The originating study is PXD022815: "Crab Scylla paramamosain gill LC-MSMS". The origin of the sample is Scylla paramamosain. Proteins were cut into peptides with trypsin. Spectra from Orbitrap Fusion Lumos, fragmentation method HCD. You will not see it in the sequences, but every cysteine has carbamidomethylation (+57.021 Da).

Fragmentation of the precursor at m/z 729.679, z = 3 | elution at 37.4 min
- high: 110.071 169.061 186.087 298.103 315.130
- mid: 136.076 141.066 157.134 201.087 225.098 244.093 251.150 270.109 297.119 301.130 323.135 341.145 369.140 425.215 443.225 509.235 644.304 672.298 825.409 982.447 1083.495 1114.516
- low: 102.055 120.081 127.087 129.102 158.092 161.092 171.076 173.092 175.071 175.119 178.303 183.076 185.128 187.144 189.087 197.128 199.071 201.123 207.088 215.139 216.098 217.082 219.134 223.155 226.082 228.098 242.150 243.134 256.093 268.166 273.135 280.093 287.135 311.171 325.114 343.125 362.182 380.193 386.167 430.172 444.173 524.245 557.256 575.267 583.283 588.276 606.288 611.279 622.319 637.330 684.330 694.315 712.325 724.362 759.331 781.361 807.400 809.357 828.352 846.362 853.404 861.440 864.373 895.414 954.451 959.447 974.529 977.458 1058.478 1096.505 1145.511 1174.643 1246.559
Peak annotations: 219.13: y2 | 443.23: y4 | 606.29: y5 | 864.37: y7 | 977.46: y8 | 1114.52: y9 | 186.09: b2 | 315.13: b3 | 386.17: b4 | 201.12: y2-H2O | 425.22: y4-H2O | 588.28: y5-H2O | 846.36: y7-H2O | 959.45: y8-H2O | 1096.51: y9-H2O | 169.06: b2-NH3 | 297.12: b3-H2O | 298.10: b3-NH3 | 369.14: b4-NH3 | 158.09: a2 | 287.14: a3 | 157.13: internal AL-CO | 161.09: internal TS-CO | 171.08: internal TS-H2O | 173.09: internal EA-CO | 175.07: internal SS | 183.08: internal EA-H2O | 185.13: internal AL | 187.14: internal LT-CO | 189.09: internal TS | 197.13: internal LT-H2O | 199.07: internal SE-H2O | 201.09: internal EA | 207.09: internal HS-H2O | 215.14: internal LT | 216.10: internal NE-CO | 217.08: internal SE | 223.16: internal LH-CO | 225.10: internal HS | 226.08: internal NE-H2O | 243.13: internal EL | 244.09: internal NE | 251.15: internal LH | 273.14: internal YH-CO | 301.13: internal YH | 362.18: internal ELH-H2O | 380.19: internal ELH | 430.17: internal EYH | 509.24: internal HLEE | 102.06: immonium E | 110.07: immonium H | 136.08: immonium Y
First choice: ANEALTSGSELHLEEYHSSL (0.99)
Modified residues: none
Formula: C93H143N25O36
Theoretical neutral mass: 2186.0128 Da
Explained intensity: 65%
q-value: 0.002
From protein: Hemocyanin subunit 2 (A0A0U1ZZD3)
Cleavage: one end was not made by the enzyme
Residues the ladder does not order: A1-N2, L5-L11, H17-S18, S19-L20